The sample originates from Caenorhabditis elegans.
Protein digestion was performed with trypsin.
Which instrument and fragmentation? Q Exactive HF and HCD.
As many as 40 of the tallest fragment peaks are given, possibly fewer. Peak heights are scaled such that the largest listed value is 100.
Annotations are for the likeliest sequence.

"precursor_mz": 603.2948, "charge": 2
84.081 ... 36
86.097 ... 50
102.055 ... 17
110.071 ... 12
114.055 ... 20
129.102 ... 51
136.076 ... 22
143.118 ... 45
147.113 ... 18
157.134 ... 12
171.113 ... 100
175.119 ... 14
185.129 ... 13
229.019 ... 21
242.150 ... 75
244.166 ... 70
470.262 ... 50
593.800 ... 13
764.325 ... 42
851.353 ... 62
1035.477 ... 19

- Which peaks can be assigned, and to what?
  y1 at 147.11, y2 at 244.17, y7 at 764.33, y8 at 851.35, y10 at 1035.48, b2 at 171.11, b3 at 242.15, y1-H2O at 129.10, a2 at 143.12, int AL-CO at 157.13, int AL at 185.13, imm. K-NH3 at 84.08, imm. L/I at 86.10

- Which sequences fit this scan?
  VAALSGC[Carbamidomethyl]STDPK
Posterior probability: 99%

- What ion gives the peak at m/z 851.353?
  At m/z 851.353: y8, corresponding to the last 8 residues (SGCSTDPK), charge 1+.

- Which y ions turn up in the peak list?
  y1, y2, y7, y8 and y10.

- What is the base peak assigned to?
  m/z: 171.113 | Ion: b2 | Description: the first 2 residues (VA), charge 1+

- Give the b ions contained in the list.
  b2 and b3.